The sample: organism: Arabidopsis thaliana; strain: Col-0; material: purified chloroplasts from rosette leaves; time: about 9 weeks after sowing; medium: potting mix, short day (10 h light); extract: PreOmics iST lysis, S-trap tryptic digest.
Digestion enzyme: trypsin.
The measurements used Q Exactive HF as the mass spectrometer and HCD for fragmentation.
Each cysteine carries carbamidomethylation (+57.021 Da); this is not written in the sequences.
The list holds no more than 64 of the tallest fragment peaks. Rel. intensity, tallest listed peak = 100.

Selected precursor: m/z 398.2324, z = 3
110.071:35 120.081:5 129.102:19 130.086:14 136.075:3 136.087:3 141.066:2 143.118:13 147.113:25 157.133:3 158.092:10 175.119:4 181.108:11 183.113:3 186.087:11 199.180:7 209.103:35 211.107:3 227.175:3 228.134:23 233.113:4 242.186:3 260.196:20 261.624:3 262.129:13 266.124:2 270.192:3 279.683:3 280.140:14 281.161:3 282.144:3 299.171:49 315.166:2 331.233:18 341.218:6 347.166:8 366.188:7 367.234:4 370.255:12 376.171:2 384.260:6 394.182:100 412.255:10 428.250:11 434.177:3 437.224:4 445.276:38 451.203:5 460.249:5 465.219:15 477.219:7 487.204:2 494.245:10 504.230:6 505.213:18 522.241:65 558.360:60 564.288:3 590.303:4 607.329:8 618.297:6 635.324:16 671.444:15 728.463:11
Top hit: HAANAGLLNALK (near certain)
Mods: none; Matched intensity: 87%; Bonds covered: 10 of 11; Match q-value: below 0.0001
Matched peaks: imm(H) = 110.071; y(1)-H2O = 129.102; y(1)-NH3 = 130.086; y(1) = 147.113; internal-AN-CO = 158.092; a(2) = 181.108; internal-AN = 186.087; internal-LL-CO = 199.180; b(2) = 209.103; internal-LL = 227.175; internal-LN = 228.134; b(5) 2+ = 233.113; y(2)-H2O = 242.186; y(2) = 260.196; b(6) 2+ = 261.624; b(3)-H2O = 262.129; y(5) 2+ = 279.683; b(3) = 280.140; internal-LNA = 299.171; y(3) = 331.233; internal-LLN = 341.218; a(4) = 366.188; b(4)-H2O = 376.171; b(4) = 394.182; internal-LLNA = 412.255; y(4)-NH3 = 428.250; a(5) = 437.224; y(4) = 445.276; b(5) = 465.219; a(6) = 494.245; b(6)-H2O = 504.230; b(6)-NH3 = 505.213; b(6) = 522.241; y(5) = 558.360; a(7) = 607.329; b(7)-NH3 = 618.297; b(7) = 635.324; y(6) = 671.444; y(7) = 728.463